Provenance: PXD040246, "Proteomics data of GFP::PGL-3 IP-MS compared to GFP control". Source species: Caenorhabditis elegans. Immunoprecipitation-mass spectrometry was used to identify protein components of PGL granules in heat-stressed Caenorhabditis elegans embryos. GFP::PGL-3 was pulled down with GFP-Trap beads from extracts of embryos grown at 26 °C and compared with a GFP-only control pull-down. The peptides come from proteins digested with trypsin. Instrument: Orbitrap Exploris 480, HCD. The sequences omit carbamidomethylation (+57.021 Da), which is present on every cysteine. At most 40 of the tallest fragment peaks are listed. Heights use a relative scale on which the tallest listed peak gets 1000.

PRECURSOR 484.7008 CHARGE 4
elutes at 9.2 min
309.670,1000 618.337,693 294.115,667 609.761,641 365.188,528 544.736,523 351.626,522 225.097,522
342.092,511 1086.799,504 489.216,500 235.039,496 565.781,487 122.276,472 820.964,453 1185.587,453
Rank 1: SHSQM(ox)DQEDDEPAM(ox)KR
Reliability: 90%
Monoisotopic mass: 1934.7735 Da
Precursor mass error: +0.3 ppm
Bond coverage: 5 of 15
From protein: Movement protein (CELE_T23B3.1, P91492)
Residues: 372-387
Species: Caenorhabditis elegans
Precursor neutral mass: 1934.774 Da
Order taken from the database: S1-H2, S3-M5, Q7-E8, D9-E11, P12-R16
Ion assignments:
618.337: y5+
309.670: y5++
489.216: y8++
225.097: b2+
294.115: b5++
351.626: b6++
365.188: y6-H2O++
544.736: y9-H2O++